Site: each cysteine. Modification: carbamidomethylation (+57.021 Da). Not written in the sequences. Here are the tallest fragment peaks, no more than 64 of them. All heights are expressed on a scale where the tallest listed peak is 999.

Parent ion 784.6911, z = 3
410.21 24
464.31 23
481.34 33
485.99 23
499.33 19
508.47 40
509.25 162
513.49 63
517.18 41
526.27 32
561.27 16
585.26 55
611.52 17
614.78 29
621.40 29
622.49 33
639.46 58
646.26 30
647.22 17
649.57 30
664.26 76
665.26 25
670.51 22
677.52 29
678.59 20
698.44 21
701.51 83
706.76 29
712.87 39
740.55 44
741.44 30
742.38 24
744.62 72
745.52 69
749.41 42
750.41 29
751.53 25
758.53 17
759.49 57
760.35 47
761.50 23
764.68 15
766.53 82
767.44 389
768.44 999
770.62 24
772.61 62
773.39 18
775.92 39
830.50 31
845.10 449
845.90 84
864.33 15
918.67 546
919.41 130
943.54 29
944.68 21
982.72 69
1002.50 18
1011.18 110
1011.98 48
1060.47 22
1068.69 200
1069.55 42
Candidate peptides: none found
Precursor neutral mass: 2351.051 Da

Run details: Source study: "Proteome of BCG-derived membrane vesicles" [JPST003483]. Organism: Mycobacterium tuberculosis variant bovis BCG. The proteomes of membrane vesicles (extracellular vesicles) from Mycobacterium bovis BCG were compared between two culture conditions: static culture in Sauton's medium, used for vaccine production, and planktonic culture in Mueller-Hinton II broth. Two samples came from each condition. The sample: strain: BCG; material: membrane vesicles; extract: SDS-PAGE in-gel tryptic digest. The proteins were cleaved with trypsin. Spectra were acquired on LTQ Orbitrap Velos Pro. Fragment m/z values are accurate only to about 0.5.